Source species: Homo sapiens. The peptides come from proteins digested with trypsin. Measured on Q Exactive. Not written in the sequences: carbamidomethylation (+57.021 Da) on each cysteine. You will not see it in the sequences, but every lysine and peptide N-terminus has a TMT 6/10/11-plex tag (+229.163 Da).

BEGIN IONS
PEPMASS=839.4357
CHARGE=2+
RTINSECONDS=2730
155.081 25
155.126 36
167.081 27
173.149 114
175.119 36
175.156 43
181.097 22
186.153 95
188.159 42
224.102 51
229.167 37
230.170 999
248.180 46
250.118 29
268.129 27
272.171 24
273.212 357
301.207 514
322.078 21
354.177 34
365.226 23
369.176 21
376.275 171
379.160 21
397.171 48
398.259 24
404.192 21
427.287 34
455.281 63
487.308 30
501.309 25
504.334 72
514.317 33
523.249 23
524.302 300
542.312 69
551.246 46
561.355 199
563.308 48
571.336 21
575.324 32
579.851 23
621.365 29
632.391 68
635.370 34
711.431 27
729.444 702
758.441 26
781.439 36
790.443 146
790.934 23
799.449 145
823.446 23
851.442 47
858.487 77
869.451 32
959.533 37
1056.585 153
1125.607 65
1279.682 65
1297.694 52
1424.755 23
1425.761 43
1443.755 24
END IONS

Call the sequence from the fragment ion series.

The uncharged mass of the precursor at m/z 839.4357 (2+) is 1676.857 Da.

The y-ion series, read from the C-terminus, with a start of 19.018 (water plus a proton):
y1 376.275: +357.257 = K(+229.16)
y2 504.334: +128.059 = Q
y3 561.355: +57.021 = G
y4 632.391: +71.036 = A
y5 729.444: +97.053 = P
y6 858.487: +129.043 = E
y7 959.533: +101.046 = T
y8 1056.585: +97.052 = P
How far from the last y ion to MH+? 621.28 = a gap, not read here

b ions in order from the N-terminus, measured from a proton (1.007):
b1 301.207: +300.200 = A with the terminal +229.16
b2 398.259: +97.052 = P
b3 455.281: +57.022 = G

The complement of y 1056.585 lies 167.01 from b 455.281: S(+79.97)

So the match is APGS(ph)PTEPAGQK, and its mass works out to 1676.854 Da.

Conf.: 0.99
Peaks accounted for: 230.170: whole tag; 729.444: y5; 301.207: b1; 273.212: a1; 524.302: b4-H3PO4; 561.355: y3; 376.275: y1; 1056.585: y8; 790.443: p-H3PO4++; 858.487: y6; 504.334: y2; 632.391: y4; 1125.607: y9-H3PO4; 1279.682: y11-H3PO4; 455.281: b3; 563.308: y9-H3PO4++; 851.442: b7-H3PO4; 959.533: y7; 427.287: a3; 354.177: int PAGQ; 487.308: y2-NH3; 155.081: int PG; 398.259: b2; 322.078: int PGS(ph)